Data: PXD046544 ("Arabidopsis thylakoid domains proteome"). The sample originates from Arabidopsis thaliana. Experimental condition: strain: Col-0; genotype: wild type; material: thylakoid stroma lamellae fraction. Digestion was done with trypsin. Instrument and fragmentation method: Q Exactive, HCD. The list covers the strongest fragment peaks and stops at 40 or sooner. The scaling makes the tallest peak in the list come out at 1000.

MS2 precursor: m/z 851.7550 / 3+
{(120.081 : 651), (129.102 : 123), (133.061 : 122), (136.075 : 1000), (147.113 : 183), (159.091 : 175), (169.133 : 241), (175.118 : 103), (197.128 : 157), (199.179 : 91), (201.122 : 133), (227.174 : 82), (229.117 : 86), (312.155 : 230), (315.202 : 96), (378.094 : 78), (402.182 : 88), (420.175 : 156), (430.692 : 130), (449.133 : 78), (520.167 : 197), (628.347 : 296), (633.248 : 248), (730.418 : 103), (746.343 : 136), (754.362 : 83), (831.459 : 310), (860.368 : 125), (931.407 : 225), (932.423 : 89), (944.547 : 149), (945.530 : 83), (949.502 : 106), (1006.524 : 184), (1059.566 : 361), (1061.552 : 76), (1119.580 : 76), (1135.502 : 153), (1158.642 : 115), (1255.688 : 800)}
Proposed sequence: M[+15.9949]DDAAIIGGAFGYPVDITNNIELK
Certainty: 0.99
Chemical formula: C113H177N27O38S; Monoisotopic mass: 2552.2469 Da; Bond coverage: 15 of 23; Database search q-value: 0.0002; Residues whose order the peaks leave open: M1-D3, F11-G12, N19-L23
Peak annotations: 120.08 -> immonium F | 129.10 -> y1-H2O | 136.08 -> immonium Y | 147.11 -> y1 | 169.13 -> int PV-CO | 197.13 -> int PV | 199.18 -> int II-CO | 201.12 -> int DI-CO | 227.17 -> int II | 229.12 -> int DI | 312.16 -> int PVD | 378.09 -> b3 | 449.13 -> b4 | 520.17 -> b5 | 628.35 -> y11++ | 633.25 -> b6 | 730.42 -> y6 | 746.34 -> b7 | 831.46 -> y7 | 860.37 -> b9 | 931.41 -> b10 | 944.55 -> y8 | 1059.57 -> y9 | 1135.50 -> b12 | 1158.64 -> y10 | 1255.69 -> y11